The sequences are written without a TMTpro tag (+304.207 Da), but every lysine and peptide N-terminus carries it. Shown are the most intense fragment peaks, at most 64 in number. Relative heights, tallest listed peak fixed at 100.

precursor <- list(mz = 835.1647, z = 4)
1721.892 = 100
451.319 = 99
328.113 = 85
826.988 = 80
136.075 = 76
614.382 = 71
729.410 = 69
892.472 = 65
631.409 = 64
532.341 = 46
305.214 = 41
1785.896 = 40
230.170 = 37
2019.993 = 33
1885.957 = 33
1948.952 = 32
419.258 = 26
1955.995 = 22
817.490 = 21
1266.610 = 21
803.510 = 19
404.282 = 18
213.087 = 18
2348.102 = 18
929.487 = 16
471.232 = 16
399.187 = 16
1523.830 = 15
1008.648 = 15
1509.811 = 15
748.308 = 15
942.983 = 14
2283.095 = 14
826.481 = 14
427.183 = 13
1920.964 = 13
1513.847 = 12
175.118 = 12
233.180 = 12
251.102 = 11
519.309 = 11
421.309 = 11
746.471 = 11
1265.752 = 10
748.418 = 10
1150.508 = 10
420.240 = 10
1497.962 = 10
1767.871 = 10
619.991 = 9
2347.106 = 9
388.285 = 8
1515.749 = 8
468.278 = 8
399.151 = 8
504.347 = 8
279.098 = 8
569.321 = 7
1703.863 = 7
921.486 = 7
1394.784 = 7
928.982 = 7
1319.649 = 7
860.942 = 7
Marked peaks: y1 +K (451.319), y2 +Y (614.382), y3 +D (729.410), y4 +Y (892.472), b3 +KRD (1008.648), b5 +QE (1265.752), b6 +E (1394.784), b7 +E (1523.830), b9 +M(ox)D (1785.896), b10 +Y (1948.952), b11 +A (2019.993), b14 +PDD (2347.106), b9-CH4SO (1721.892), b9-H2O (1767.871), b11-CH4SO (1955.995), b14-CH4SO (2283.095), a10 (1920.964), int(PDD) (328.113), int(APDD) (399.151), int(PDDV) (427.183), imm Y (136.075), cleaved tag (305.214), b14 isotope (2348.102)
Leading candidate: KRDQEEEM(ox)DYAPDDVYDYK, confident, 99%
Mods: oxidation on M8; Molecular formula: C127[13C]21H224N28[15N]6O50S; Calculated monoisotopic mass: 3336.6278 Da; Precursor mass error: +0.6 ppm; Explained intensity: 55%; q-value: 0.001; Protein match: RNA polymerase II-associated factor 1 homolog (Paf1, Q8K2T8); Protein positions: 272-290; Measured neutral mass: 3336.630 Da; Residues whose order the peaks leave open: K1-D3, Q4-E5, M8-D9, P12-D14

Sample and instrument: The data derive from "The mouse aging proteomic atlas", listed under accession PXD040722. The sample derives from Mus musculus. Conditions of this sample: strain: C57BL/6J; genotype: wild type; mixed in run: ages 6, 15, 24 and 30 months. Protease used: trypsin. The data come from Orbitrap Fusion Lumos.